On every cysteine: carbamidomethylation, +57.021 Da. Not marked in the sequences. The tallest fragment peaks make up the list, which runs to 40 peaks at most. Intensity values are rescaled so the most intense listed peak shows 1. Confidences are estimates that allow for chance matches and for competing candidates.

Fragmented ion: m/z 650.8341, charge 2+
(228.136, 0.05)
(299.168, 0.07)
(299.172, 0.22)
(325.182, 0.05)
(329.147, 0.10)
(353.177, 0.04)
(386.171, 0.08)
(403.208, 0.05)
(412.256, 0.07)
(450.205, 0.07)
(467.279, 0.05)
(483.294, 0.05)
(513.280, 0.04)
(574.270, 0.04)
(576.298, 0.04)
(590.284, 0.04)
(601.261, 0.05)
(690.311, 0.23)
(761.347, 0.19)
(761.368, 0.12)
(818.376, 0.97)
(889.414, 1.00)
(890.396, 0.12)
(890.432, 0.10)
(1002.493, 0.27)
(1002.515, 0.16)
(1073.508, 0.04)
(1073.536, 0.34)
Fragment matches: 228.136 -> b2 | 299.172 -> b3 | 329.147 -> int. GAAE | 403.208 -> y3 | 412.256 -> b4 | 483.294 -> b5 | 690.311 -> y6 | 818.376 -> y8 | 889.414 -> y9 | 1002.493 -> y10 | 1073.536 -> y11
Suggested sequence: NIAIAGAAESNNR
Estimated confidence: 99%
Other candidates: none
Modified residues: none; Formula: C52H89N19O20; Calculated monoisotopic mass: 1299.6531 Da; Error: +0.4 ppm; Matched intensity: 72%; Cleavages seen: 6 of 12; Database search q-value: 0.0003; Precursor neutral mass: 1299.654 Da

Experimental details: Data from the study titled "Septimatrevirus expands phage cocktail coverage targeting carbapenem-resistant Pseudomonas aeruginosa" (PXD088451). Cleaved with trypsin. Instrument | timsTOF HT.